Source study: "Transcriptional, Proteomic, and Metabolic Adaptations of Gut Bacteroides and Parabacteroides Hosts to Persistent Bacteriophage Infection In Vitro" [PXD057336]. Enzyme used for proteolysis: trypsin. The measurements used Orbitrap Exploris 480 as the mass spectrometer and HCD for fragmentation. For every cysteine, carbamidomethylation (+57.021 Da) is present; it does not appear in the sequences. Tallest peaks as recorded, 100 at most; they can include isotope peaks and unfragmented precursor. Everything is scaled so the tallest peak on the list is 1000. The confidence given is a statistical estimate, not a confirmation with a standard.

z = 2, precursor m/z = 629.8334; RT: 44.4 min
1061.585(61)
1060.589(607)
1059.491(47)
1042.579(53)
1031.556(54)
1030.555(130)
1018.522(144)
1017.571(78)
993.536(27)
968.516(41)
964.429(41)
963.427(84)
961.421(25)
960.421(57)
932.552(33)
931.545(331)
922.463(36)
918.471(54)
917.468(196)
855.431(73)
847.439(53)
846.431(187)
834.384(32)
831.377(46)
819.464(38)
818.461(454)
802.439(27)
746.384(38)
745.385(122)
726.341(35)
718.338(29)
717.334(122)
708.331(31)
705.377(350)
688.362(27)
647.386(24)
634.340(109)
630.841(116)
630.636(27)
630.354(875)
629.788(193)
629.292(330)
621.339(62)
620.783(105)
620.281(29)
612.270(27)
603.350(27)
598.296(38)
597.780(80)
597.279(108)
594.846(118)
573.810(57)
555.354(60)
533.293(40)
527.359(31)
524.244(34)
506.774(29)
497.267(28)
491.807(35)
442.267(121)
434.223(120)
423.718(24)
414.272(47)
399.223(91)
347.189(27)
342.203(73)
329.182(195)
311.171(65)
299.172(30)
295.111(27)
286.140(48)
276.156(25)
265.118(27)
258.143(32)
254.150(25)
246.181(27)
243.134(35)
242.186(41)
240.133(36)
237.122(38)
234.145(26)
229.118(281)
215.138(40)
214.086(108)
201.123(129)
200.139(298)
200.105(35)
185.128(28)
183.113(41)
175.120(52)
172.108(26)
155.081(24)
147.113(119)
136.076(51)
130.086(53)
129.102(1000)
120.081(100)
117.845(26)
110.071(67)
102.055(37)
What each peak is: y1 +K 147.113 | y2 +V 246.181 | y6 688.362 | y7 +G 745.385 | y8 +T 846.431 | y8²⁺ 423.718 | y9 +A 917.468 | y10 +L 1030.555 | b2 +VE 229.118 | b3 +L 342.203 | y1-H2O 129.102 | y1-NH3 130.086 | y10-H2O²⁺ 506.774 | a2 201.123 | immonium E 102.055 | y7 13C 746.384 | y8 13C 847.439 | y9 13C 918.471 | y10 13C 1031.556
Peptide: VELATGAQQDVK
Reliability: 99%
Molecular formula: C53H91N15O20
Bond coverage: 7 of 11
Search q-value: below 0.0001
Observed mass: 1257.652 Da
Probable second peptide in the scan: AKEIIATVSAEK (2+, m/z 630.36): b2 200.139 | y2 276.156 | b3 329.182 | y4 434.223 | b4 442.267 | y5 533.293 | b5 555.354 | y6 634.340 | y7 705.377 | y8 818.461 | y9 931.545 | y10 1060.589